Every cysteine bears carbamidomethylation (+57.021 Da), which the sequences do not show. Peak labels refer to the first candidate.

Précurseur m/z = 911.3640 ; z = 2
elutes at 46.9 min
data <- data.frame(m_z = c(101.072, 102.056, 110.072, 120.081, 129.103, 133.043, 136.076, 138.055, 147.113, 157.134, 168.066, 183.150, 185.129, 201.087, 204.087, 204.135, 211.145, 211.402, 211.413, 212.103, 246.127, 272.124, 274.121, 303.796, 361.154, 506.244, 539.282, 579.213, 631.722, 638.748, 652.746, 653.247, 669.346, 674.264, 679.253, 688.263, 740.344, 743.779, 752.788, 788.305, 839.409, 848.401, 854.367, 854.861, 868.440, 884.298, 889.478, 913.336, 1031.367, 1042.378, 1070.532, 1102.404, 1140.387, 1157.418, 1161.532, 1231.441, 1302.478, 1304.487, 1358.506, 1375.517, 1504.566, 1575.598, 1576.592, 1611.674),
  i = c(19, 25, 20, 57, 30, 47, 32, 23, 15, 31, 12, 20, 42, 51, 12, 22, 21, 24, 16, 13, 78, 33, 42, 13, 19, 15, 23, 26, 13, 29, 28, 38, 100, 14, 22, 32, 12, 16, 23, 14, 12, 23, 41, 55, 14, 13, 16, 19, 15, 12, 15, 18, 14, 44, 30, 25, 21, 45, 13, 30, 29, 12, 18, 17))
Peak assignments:
274.121	b2+
361.154	b3+
913.336	b8+
1042.378	b9+
1157.418	b10+
579.213	b10++
1304.487	b11+
652.746	b11++
1375.517	b12+
688.263	b12++
1504.566	b13+
752.788	b13++
1575.598	b14+
788.305	b14++
1140.387	b10-NH3+
1358.506	b12-NH3+
679.253	b12-H2O++
743.779	b13-H2O++
133.043	a1+
246.127	a2+
272.124	int. AEA
102.056	immonium E
110.072	immonium H
120.081	immonium F
653.247	b11++ M+1
1576.592	b14+ M+1
Possible peptides: {"CISEGDHNEDFAEALD": "secure"}
PTMs: only the fixed ones
Matched intensity: 45%
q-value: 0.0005
Protein match: Gelsolin-like protein 1 (LOC116300248, A0A6P8IA26)
Position in protein: 351-366
Specificity: one end was not made by the enzyme
Stretches of unproven order: C1-I2, E4-N8, L15-D16

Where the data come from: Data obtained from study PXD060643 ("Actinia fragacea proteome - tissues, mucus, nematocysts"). Organism: Actinia fragacea. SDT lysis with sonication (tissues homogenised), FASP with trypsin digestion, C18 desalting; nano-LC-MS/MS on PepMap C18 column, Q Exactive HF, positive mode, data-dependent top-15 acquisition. The proteins were cleaved with trypsin. Which instrument and fragmentation? Q Exactive HF and HCD.